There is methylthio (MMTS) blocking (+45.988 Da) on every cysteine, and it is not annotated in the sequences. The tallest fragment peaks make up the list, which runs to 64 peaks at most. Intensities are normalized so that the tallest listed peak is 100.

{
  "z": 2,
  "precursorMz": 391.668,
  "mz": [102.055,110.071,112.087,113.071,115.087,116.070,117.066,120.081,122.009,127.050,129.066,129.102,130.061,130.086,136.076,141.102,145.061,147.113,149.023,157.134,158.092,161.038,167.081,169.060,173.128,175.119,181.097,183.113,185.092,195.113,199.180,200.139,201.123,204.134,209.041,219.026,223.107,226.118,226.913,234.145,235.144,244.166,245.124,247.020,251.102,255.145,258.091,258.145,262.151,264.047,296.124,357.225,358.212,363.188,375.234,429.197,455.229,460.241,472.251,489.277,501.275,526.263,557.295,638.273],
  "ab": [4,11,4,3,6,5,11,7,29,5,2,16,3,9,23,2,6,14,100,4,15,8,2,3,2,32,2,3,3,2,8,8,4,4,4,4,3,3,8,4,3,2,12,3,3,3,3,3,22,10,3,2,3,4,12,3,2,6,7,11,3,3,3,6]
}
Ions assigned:
- immonium R-17, 112.087
- a2, 117.066
- b2-18, 127.050
- b2, 145.061
- y1-17, 158.092
- y1, 175.119
- y2-17, 245.124
- y2, 262.151
- y3-18, 357.225
- y3-17, 358.212
- y3, 375.234
- y4-17, 472.251
- y4, 489.277
- y5, 638.273
Likeliest peptide: GSCNLSR
Confidence: 98%
Formula: C28H51N11O11S2; Bond coverage: 5 of 6; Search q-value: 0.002; From protein: Glutamine--fructose-6-phosphate aminotransferase [isomerizing] 1 (GFPT1, Q06210); Residues: 252-258; Taxon: Homo sapiens; Residues whose order the peaks leave open: G1-S2

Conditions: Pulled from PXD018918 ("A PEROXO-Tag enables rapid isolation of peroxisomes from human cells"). Biological source: Homo sapiens. The sample: strain: HEK293T; material: whole-cell lysate; extract: none (whole-cell digest); pool: Control-PEROXO and HA-PEROXO cells combined, high pH fractionated. Proteins were digested with trypsin. MS/MS acquired on Q Exactive HF-X.